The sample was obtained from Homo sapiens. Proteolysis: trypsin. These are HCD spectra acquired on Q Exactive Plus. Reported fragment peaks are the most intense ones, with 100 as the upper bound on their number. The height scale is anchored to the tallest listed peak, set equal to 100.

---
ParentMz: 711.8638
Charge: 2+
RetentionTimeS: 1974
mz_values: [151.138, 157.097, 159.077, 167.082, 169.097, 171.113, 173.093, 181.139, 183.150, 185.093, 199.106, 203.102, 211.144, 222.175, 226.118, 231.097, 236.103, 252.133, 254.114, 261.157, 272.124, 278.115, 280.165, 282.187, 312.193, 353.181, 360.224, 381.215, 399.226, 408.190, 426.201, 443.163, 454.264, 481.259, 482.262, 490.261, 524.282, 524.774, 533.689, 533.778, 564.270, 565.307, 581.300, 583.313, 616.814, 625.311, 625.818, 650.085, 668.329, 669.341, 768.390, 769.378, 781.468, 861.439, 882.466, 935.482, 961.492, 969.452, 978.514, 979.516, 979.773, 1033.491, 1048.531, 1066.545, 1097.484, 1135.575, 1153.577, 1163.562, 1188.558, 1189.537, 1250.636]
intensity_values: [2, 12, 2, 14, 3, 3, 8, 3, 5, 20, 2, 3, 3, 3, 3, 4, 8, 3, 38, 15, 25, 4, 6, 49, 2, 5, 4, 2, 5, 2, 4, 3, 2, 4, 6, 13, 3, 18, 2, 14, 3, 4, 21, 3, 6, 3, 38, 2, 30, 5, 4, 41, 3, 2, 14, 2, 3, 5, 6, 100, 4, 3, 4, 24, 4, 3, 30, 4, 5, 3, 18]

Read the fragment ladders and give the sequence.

Neutral precursor mass: 1421.713 Da, from m/z 711.8638 at charge 2+.

With water plus a proton (19.018) as the starting point, the y ladder from the C-terminus reads:
y1 181.139: +162.121 = R(+6.02)
y2 282.187: +101.048 = T
y 581.300: +299.113 = an unassigned stretch
y 668.329: +87.029 = S
y 769.378: +101.049 = T
y 882.466: +113.088 = L/I
y 979.516: +97.050 = P
y 1066.545: +87.029 = S
y 1153.577: +87.032 = S
y 1250.636: +97.059 = P
Gap between the last y ion and the whole peptide (MH+): 172.08 = a gap, perhaps A + T

From these steps alone: (172.08 Da)PSSPLTS(299.113 Da)TR(+6). L = Leu or Ile.

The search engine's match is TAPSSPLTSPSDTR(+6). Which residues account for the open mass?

The gap of 172.08 is TA, calculated 172.085.
The gap of 299.113 is PSD, calculated 299.112.
Its calculated mass is 1421.709 Da, and the precursor gives 1421.713.

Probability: 99%
Fragment ions: {"181.139": "y1", "282.187": "y2", "581.300": "y5", "668.329": "y6", "769.378": "y7", "882.466": "y8", "979.516": "y9", "490.261": "y9²⁺", "1066.545": "y10", "533.778": "y10²⁺", "1153.577": "y11", "1250.636": "y12", "625.818": "y12²⁺", "173.093": "b2", "564.270": "y5-NH3", "481.259": "y9-H2O²⁺", "1048.531": "y10-H2O", "524.774": "y10-H2O²⁺", "1135.575": "y11-H2O", "616.814": "y12-H2O²⁺", "252.133": "b3-H2O", "426.201": "b5-H2O", "157.097": "internal PS-CO", "167.082": "internal PS-H2O", "169.097": "internal AP", "183.150": "internal PL-CO", "185.093": "internal PS", "211.144": "internal PL", "254.114": "internal PSS-H2O", "272.124": "internal PSS", "312.193": "internal PLT", "399.226": "internal SPLT", "482.262": "internal PSSPL", "583.313": "internal PSSPLT"}